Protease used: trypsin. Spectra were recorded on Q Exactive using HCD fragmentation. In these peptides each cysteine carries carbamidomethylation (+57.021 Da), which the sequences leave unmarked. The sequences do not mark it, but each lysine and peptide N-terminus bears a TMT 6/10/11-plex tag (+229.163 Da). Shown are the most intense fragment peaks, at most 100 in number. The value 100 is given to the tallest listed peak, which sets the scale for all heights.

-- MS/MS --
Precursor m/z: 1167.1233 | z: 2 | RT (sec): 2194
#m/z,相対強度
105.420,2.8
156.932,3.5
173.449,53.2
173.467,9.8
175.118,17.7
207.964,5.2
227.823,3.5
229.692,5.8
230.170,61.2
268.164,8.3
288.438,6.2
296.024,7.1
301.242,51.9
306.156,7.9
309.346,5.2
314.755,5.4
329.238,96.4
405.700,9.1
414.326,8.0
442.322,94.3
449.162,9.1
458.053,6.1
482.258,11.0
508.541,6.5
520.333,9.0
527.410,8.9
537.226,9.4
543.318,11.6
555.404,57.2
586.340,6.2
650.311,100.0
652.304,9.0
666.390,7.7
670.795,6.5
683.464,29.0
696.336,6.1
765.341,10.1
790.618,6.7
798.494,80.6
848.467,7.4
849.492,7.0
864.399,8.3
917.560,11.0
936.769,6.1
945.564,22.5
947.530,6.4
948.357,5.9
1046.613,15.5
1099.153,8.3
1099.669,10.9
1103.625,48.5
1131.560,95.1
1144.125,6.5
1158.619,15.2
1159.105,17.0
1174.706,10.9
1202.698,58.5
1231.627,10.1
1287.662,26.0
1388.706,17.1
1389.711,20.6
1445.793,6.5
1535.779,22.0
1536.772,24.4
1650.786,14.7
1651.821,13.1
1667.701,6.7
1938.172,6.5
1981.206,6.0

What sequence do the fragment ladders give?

With m/z 1167.1233 and charge 2+, the precursor has a neutral mass of 2332.232 Da.

y ladder, read from the C-terminal end, beginning with water plus a proton (19.018):
y1 175.118: +156.100 = R
y2 306.156: +131.038 = M
y4 537.226: +231.070 = possibly A + C(+57.02) (order not shown)
y5 650.311: +113.085 = L/I
y6 765.341: +115.030 = D
y7 864.399: +99.058 = V
y ion 1131.560: +267.161 = an unassigned stretch
y ion 1287.662: +156.102 = possibly R, or G + V (order not shown)
y ion 1388.706: +101.044 = T
y ion 1535.779: +147.073 = F
Remainder from the last y ion to MH+: 797.46 = an unassigned stretch

b series, N-terminal end first, starting from the mass of a proton (1.007):
b1 329.238: +328.231 = V with the terminal +229.16
b2 442.322: +113.084 = L/I
b3 555.404: +113.082 = L/I
b4 683.464: +128.060 = Q
b5 798.494: +115.030 = D
b6 945.564: +147.070 = F
b7 1046.613: +101.049 = T
b8 1103.625: +57.012 = G
b9 1202.698: +99.073 = V

From these steps alone: VLLQDFTGV<gap 267.161>VDL<gap 231.070>MR. L = Leu or Ile.

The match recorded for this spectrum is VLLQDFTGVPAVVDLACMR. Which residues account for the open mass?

The gap of 267.161 is PAV, calculated 267.158.
The gap of 231.070 is AC(cam), calculated 231.068.
Whole peptide: calculated 2332.249 Da, measured 2332.232.

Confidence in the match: probable, 90%
Explained peaks: 650.311 (y5) | 329.238 (b1) | 1131.560 (y10) | 442.322 (b2) | 798.494 (b5) | 230.170 (whole tag) | 1202.698 (b9) | 555.404 (b3) | 301.242 (a1) | 1103.625 (b8) | 683.464 (b4) | 1287.662 (y12) | 1536.772 (y14 13C) | 945.564 (b6) | 1535.779 (y14) | 1389.711 (y13 13C) | 175.118 (y1) | 1388.706 (y13) | 1046.613 (b7) | 1158.619 (precursor-17(2+)) | 1650.786 (y15) | 917.560 (a6) | 482.258 (PAVVD internal) | 1174.706 (a9) | 765.341 (y6) | 537.226 (y4) | 449.162 (y3-17) | 527.410 (a3) | 864.399 (y7) | 268.164 (VPA internal) | 414.326 (a2) | 306.156 (y2)